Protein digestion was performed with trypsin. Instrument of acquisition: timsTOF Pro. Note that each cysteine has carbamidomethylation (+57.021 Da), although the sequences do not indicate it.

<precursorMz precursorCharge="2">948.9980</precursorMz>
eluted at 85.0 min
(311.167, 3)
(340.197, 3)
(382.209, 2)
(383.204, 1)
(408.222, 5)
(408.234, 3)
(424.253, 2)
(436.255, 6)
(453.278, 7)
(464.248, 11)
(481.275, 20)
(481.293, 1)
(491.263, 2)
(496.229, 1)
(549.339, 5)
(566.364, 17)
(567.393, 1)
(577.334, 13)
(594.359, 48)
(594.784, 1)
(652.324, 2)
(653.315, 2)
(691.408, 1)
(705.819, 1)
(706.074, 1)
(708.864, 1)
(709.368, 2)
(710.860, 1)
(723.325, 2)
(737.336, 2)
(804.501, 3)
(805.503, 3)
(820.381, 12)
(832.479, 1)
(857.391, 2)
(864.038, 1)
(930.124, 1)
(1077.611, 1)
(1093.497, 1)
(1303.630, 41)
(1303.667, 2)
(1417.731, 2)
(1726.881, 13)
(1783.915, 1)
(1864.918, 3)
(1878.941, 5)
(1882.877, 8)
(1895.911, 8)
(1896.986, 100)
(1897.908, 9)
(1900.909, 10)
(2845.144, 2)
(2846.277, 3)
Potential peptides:
1. LGPNVLPICLPEADGGFK | confident
Calculated mass: 1895.9815 Da
Explained intensity: 77%
Precursor neutral mass: 1895.981 Da
Peak labels: {"382.21": "b(4)", "408.22": "y(4)", "424.25": "int PNVL", "453.28": "a(5)", "464.25": "b(5)-NH3", "481.28": "b(5)", "566.36": "a(6)", "577.33": "b(6)-NH3", "594.36": "b(6)", "594.78": "y(11)-H2O++", "652.32": "y(12)++", "691.41": "b(7)", "708.86": "y(13)++", "709.37": "y(13)++ iso1", "723.33": "y(7)", "804.50": "b(8)", "820.38": "y(8)", "1077.61": "b(10)", "1093.50": "y(10)", "1303.63": "y(12)", "1726.88": "y(16)", "1783.92": "y(17)", "1896.99": "parent"}